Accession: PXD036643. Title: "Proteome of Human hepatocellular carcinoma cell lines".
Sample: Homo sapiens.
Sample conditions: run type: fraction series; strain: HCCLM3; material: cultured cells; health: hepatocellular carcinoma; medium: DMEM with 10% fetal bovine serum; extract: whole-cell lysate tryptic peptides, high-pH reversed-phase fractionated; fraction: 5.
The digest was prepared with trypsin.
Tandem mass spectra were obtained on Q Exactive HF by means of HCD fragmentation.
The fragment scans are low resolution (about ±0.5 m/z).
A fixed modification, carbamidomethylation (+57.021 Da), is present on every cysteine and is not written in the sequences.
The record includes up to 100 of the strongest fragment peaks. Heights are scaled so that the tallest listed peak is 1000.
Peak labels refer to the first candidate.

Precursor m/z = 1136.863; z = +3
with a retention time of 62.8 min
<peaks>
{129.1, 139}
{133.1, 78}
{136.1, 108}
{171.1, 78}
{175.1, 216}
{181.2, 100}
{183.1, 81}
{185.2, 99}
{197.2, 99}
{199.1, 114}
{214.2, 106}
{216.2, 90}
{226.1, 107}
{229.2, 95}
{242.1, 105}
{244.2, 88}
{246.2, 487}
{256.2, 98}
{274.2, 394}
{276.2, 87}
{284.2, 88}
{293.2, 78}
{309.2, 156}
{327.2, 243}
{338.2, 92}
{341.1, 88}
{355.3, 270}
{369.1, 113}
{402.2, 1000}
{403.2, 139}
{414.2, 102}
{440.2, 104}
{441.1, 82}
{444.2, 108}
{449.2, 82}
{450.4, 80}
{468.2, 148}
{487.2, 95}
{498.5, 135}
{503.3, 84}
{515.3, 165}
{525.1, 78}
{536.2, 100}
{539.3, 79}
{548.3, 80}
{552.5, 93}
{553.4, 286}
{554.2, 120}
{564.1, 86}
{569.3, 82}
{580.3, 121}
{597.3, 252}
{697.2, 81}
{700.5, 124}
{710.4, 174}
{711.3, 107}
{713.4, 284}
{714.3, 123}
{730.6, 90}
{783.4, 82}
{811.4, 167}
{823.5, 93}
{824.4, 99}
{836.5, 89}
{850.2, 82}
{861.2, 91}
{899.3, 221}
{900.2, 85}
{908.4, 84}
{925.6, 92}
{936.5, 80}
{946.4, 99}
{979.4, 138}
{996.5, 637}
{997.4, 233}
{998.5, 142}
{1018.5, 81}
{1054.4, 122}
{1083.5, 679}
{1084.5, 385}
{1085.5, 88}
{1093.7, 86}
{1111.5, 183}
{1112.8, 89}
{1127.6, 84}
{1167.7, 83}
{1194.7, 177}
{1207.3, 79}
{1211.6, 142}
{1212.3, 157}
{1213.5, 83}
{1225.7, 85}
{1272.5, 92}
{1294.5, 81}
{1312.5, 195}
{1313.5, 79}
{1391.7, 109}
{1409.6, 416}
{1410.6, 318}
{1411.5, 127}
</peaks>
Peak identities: 133.1 a(1), 136.1 immonium Y, 175.1 y(1), 246.2 a(2), 256.2 b(2)-H2O, 274.2 b(2), 338.2 y(2), 402.2 b(3), 403.2 b(3) 13C, 450.4 y(6)++, 515.3 b(4), 536.2 y(4)-NH3, 553.4 y(4), 554.2 y(4) 13C, 713.4 y(5) or a(6), 899.3 y(6), 900.2 y(6) 13C, 979.4 y(7)-NH3, 996.5 y(7), 997.4 y(7) 13C, 1083.5 y(8), 1084.5 y(8) 13C, 1111.5 b(9), 1207.3 b(21)++, 1211.6 y(9), 1294.5 y(10)-H2O, 1312.5 y(10), 1313.5 y(10) 13C, 1409.6 y(11), 1410.6 y(11) 13C
Peptide: CLQIPEKLELTNETSENPTQSPWCSQYR
Confidence: secure
Mods: only the fixed ones
Chemical formula: C145H226N40O51S2
Matched intensity: 50%
Cleavages seen: 13 of 27
Protein match: Mitotic checkpoint serine/threonine-protein kinase BUB1 beta (BUB1B, O60566)
Location: 700-727
Order not fixed by the main ion series: C1-L2, P5-E9, L10-N17, W23-C24, S25-Q26